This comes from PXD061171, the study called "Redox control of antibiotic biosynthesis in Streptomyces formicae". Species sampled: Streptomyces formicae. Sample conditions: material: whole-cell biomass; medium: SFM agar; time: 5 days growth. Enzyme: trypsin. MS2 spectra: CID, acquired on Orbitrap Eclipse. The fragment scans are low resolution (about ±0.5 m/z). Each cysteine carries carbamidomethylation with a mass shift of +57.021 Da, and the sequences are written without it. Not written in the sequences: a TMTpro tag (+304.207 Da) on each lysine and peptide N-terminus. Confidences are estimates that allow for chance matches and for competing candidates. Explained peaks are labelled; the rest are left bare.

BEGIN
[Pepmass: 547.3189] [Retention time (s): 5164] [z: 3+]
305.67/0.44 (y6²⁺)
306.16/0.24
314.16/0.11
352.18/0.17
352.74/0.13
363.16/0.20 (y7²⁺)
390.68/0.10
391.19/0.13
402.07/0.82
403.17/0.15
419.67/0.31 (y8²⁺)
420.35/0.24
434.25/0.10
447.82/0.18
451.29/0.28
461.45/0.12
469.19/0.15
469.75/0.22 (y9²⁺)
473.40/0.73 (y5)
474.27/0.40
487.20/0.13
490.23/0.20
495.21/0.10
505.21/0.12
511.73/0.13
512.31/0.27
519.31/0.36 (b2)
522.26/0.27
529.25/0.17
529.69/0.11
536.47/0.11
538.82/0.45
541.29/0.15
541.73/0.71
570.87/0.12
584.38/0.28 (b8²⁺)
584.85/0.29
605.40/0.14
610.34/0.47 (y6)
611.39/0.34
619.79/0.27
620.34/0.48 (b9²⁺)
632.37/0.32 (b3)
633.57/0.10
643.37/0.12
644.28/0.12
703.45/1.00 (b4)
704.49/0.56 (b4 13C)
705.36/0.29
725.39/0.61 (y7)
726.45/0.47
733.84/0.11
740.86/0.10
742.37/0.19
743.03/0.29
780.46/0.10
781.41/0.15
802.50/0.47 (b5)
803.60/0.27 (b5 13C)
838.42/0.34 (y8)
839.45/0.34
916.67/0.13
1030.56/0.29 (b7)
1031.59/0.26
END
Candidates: {"DVLAVLDHAGIGR": "99%"}
Calculated monoisotopic mass: 1638.9378 Da; Mass error: -1.8 ppm; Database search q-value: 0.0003; Source protein: Beta-ketoadipate enol-lactone hydrolase (KY5_5085, A0A291QF68); Taxon: Streptomyces formicae